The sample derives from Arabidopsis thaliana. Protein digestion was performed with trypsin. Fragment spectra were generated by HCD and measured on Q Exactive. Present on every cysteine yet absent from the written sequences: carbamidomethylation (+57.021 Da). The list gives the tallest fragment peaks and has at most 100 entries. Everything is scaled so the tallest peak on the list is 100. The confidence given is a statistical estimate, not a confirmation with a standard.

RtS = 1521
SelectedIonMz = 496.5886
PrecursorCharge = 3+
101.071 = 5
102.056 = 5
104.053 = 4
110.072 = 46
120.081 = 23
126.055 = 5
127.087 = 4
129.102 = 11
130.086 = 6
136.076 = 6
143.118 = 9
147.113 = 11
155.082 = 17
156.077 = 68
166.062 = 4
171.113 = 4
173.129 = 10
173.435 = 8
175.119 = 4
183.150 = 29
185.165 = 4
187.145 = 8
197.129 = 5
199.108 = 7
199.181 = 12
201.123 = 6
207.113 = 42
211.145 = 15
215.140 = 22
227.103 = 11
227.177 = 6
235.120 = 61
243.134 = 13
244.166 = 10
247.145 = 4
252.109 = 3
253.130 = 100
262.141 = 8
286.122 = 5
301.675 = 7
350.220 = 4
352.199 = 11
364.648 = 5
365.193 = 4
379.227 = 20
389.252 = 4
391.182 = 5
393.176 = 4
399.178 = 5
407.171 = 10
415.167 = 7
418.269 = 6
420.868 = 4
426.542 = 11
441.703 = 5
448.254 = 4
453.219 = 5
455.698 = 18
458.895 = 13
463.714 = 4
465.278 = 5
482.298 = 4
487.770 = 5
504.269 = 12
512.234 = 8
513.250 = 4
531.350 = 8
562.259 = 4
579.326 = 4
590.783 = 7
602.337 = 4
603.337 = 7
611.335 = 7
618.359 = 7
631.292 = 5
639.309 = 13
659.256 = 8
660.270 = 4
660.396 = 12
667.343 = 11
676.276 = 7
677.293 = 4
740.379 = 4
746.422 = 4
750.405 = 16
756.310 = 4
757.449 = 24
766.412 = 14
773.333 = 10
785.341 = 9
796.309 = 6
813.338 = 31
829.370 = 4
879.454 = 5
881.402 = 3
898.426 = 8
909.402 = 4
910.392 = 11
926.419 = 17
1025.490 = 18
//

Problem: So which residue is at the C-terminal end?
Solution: H = histidine.

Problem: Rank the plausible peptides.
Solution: IPPGMEFNHIVPH
ID confidence: 0.99

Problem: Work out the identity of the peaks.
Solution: 102.056 (imm. E) | 104.053 (imm. M) | 110.072 (imm. H) | 120.081 (imm. F) | 156.077 (y1) | 183.150 (a2) | 211.145 (b2) | 235.120 (y2-H2O) | 253.130 (y2) | 286.122 (PGM internal) | 301.675 (y5++) | 350.220 (HIV internal) | 352.199 (y3) | 365.193 (NHI internal) | 399.178 (FNH internal) | 415.167 (PGME internal) | 426.542 (y11+++) | 458.895 (y12+++) | 465.278 (y4) | 590.783 (y10++) | 602.337 (y5) | 639.309 (y11++) | 676.276 (PGMEFN internal)